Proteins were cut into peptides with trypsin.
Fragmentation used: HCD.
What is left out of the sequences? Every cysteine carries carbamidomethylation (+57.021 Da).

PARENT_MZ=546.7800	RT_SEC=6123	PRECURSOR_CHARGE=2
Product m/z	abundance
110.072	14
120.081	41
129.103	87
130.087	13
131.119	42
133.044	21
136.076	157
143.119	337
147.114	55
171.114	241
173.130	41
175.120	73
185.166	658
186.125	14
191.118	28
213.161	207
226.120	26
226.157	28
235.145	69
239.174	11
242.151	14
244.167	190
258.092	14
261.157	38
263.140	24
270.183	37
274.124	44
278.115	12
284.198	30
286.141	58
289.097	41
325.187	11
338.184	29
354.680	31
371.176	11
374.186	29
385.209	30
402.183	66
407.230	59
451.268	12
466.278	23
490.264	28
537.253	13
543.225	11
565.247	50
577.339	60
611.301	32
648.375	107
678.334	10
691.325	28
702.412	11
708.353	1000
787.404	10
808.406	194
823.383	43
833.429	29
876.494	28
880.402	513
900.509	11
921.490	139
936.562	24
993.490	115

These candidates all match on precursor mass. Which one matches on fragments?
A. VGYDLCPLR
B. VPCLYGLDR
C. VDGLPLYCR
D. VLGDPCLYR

D

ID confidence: confident, 99%
Peak assignments:
mz,ion
708.35,y5
185.17,a2
880.40,y7
143.12,int LG-28
171.11,int LG
213.16,b2
136.08,immonium Y
993.49,y8
175.12,y1
286.14,int LGD
274.12,int CL
823.38,y6
270.18,b3
611.30,y4
354.68,y5(2+)
385.21,b4
338.18,y2
691.33,y5-17
133.04,immonium C(cam)
258.09,int PC
451.27,y3
371.18,int PCL